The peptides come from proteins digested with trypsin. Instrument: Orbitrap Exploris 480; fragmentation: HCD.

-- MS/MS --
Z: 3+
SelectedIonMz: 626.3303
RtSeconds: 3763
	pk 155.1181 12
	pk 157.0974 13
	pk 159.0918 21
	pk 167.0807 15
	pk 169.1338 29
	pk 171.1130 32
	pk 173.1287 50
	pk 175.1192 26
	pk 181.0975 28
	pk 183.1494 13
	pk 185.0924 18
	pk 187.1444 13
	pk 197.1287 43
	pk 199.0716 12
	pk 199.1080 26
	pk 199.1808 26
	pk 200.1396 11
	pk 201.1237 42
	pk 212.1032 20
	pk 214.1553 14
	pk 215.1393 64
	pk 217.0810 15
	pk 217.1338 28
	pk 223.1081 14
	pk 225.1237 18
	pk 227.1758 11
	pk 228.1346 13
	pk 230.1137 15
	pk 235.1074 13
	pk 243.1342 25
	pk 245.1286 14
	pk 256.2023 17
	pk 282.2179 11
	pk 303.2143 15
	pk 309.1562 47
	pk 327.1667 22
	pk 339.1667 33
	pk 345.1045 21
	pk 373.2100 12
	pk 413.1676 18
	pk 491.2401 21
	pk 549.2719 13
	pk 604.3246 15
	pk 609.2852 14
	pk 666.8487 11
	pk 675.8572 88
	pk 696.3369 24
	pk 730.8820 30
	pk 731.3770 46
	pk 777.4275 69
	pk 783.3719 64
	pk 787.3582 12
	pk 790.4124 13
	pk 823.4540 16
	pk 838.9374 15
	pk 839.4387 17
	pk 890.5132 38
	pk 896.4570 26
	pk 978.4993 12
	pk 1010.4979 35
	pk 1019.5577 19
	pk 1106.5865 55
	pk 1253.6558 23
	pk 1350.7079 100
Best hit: LSPTQPFSELTFRPEK
Match confidence: 0.99
Formula: C86H133N21O26
Precursor mass error: -2.1 ppm
Explained intensity: 42%
Cleavages seen: 9 of 15
Measured neutral mass: 1875.969 Da
Order not fixed by the main ion series: L1-S2, T4-Q5, T11-R13, P14-K16
Marked peaks: 173.1287 a2, 201.1237 b2, 309.1562 int(PTQ-H2O), 327.1667 int(PTQ), 373.2100 y3, 666.8487 y11-H2O 2+, 675.8572 y11 2+, 730.8820 y12-H2O 2+, 731.3770 y12-NH3 2+, 777.4275 y6, 790.4124 y13 2+, 838.9374 y14 2+, 839.4387 y14 2+ M+1, 890.5132 y7, 1019.5577 y8, 1106.5865 y9, 1253.6558 y10, 1350.7079 y11